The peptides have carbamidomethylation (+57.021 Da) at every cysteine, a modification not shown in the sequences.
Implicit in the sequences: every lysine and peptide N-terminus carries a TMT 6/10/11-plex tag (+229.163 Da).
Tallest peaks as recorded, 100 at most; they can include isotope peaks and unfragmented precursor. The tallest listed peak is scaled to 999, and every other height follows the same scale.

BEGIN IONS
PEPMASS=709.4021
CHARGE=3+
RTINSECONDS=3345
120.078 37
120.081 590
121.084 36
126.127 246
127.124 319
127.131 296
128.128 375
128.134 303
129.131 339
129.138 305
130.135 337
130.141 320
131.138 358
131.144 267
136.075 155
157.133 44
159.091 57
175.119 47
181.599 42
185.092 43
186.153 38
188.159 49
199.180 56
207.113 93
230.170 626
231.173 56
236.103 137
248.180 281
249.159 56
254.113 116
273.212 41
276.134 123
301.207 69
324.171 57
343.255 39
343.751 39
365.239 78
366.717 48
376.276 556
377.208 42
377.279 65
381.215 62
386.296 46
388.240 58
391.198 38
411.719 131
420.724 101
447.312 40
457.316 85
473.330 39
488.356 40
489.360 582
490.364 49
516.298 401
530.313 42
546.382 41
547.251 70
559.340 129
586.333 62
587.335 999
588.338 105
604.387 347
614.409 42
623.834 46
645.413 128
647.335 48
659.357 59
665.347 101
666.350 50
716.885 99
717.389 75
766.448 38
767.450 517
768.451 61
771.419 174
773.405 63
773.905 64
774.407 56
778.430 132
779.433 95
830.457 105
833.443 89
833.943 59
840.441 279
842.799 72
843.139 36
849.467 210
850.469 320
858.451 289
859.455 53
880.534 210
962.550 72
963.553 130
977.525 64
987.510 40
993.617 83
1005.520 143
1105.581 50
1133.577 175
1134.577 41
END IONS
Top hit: ASQAPSSFQLLYDLK [confident]
Elemental formula: C92[13C]8H158N20[15N]2O28 | Calculated monoisotopic mass: 2125.1825 Da | Intensity explained: 72% | Backbone bonds with an ion: 13 of 14 | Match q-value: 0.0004 | Measured neutral mass: 2125.184 Da
Fragment matches: 120.081 F immonium, 121.084 F immonium M+1, 126.127 tag reporter, 127.124 tag reporter, 127.131 tag reporter, 128.128 tag reporter, 128.134 tag reporter, 129.131 tag reporter, 129.138 tag reporter, 130.135 tag reporter, 130.141 tag reporter, 131.138 tag reporter, 131.144 tag reporter, 136.075 Y immonium, 185.092 internal PS, 230.170 whole tag, 231.173 whole tag M+1, 273.212 a1, 276.134 internal FQ, 301.207 b1, 376.276 y1, 377.279 y1 M+1, 388.240 b2, 489.360 y2, 490.364 y2 M+1, 516.298 b3, 547.251 internal PSSFQ, 559.340 a4, 587.335 b4, 588.338 b4 M+1, 604.387 y3, 767.450 y4, 768.451 y4 M+1, 771.419 b6, 830.457 a7, 840.441 b7-H2O, 858.451 b7, 859.455 b7 M+1, 880.534 y5, 977.525 a8, 987.510 b8-H2O, 993.617 y6, 1005.520 b8, 1105.581 a9, 1133.577 b9, 1134.577 b9 M+1

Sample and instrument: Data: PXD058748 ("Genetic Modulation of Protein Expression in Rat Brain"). Biological source: Rattus norvegicus. Sample details: material: whole brain. The protein sample was treated with trypsin for digestion. How were the spectra acquired? On Orbitrap Fusion, using HCD.